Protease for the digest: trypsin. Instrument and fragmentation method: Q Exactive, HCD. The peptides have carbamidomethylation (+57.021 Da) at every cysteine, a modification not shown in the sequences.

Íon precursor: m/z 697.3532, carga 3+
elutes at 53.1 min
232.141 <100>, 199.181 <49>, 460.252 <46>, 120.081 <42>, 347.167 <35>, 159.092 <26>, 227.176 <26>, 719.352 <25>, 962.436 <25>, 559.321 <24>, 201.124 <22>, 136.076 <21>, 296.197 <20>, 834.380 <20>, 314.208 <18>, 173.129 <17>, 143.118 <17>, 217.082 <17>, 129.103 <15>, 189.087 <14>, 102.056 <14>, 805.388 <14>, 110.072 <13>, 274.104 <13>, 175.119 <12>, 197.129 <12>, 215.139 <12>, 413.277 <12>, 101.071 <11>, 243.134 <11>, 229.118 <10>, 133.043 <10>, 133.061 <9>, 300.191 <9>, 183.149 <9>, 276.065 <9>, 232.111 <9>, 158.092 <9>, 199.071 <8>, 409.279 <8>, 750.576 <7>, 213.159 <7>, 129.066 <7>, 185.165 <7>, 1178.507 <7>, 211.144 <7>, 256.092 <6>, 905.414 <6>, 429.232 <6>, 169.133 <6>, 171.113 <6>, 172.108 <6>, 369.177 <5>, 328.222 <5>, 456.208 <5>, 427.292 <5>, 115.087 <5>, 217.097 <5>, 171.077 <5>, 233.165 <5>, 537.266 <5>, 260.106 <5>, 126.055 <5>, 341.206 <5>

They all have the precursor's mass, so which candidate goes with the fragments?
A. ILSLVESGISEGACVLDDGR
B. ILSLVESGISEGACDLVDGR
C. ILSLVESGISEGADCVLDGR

Answer C: ILSLVESGISEGADCVLDGR.

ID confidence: almost certain
Ions assigned: 232.141 (y(2)), 199.181 (a(2)), 460.252 (y(4)), 347.167 (y(3)), 227.176 (b(2)), 719.352 (y(6)), 962.436 (y(9)), 559.321 (y(5)), 201.124 (int(LS)), 296.197 (b(3)-H2O), 834.380 (y(7)), 314.208 (b(3)), 173.129 (int(LS-CO)), 143.118 (int(GI-CO)), 217.082 (int(ES)), 189.087 (int(ES-CO)), 102.056 (immonium E), 274.104 (int(ESG)), 175.119 (y(1)), 413.277 (int(LSLV)), 101.071 (int(GA-CO)), 229.118 (int(VE)), 133.043 (immonium C(cam)), 300.191 (int(SLV)), 276.065 (int(DC)), 232.111 (int(CV-CO)), 158.092 (y(1)-NH3), 199.071 (int(ES-H2O)), 409.279 (b(4)-H2O), 213.159 (int(LV)), 129.066 (int(GA)), 185.165 (int(LV-CO)), 1178.507 (y(11)), 256.092 (int(ESG-H2O)), 905.414 (y(8)), 429.232 (int(SLVE)), 171.113 (int(GI)), 427.292 (b(4)), 260.106 (int(CV))